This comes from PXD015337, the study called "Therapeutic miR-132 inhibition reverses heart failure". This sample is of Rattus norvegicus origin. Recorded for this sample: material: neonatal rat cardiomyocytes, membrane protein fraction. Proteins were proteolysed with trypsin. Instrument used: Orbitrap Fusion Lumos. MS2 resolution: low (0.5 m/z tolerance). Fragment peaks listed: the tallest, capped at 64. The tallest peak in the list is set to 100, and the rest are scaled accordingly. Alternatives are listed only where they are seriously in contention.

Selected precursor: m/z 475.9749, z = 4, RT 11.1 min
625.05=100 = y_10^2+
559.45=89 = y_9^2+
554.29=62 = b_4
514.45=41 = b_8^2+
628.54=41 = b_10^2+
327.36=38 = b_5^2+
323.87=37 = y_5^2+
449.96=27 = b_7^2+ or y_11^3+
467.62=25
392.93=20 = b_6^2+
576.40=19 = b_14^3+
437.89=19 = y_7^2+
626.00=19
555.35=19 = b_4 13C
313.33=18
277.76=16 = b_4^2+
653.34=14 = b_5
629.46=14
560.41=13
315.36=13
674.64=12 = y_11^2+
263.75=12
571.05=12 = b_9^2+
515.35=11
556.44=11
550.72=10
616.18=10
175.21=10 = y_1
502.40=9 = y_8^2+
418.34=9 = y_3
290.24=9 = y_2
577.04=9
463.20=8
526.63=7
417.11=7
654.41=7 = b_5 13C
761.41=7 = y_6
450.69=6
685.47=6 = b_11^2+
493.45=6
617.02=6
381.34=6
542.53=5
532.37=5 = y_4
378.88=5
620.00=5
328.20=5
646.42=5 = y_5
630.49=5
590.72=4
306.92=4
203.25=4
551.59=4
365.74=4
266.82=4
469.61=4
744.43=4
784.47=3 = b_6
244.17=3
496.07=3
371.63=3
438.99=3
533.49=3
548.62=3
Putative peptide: MREHVMNEIDNNKDR - confident
Chemical formula: C75H125N27O27S2
Theoretical neutral mass: 1899.8680 Da
Precursor error: +1.3 ppm
Matched intensity: 69%
Protein: Nucleobindin-2 (Nucb2, Q9JI85)
Location: 297-311
Observed mass: 1899.870 Da
Stretches of unproven order: M1-H4